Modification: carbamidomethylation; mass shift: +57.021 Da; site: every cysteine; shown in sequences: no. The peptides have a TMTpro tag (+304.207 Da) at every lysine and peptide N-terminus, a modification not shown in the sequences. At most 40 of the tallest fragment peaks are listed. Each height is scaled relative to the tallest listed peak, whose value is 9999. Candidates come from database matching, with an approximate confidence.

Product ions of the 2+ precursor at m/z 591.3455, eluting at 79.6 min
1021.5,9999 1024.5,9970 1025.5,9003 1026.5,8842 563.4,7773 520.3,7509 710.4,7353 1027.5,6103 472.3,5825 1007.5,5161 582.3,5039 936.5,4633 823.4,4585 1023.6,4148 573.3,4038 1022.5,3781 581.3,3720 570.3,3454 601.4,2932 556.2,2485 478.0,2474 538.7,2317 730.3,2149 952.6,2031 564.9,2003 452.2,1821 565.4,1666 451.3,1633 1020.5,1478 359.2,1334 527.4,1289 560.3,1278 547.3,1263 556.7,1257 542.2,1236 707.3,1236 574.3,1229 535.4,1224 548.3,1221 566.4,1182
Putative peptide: FEELLAR (99%)
Formula: C48[13C]7H89N11[15N]2O15
Mass error: -1.0 ppm
Matched intensity: 35%
Order not fixed by the main ion series: none
Assigned peaks:
359.2,y3
452.2,b1
472.3,y4
563.4,b2-H2O
581.3,b2
582.3,parent-H2O^2
601.4,y5
710.4,b3
730.3,y6
823.4,b4
936.5,b5
1007.5,b6

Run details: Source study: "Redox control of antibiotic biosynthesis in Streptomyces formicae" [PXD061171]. The sample analysed here came from Streptomyces formicae. Sample conditions: material: whole-cell biomass; medium: SFM agar; time: 5 days growth. Digestion enzyme: trypsin. Peptides were fragmented with CID and the spectra were recorded on Orbitrap Eclipse. Fragment tolerance: 0.5 m/z.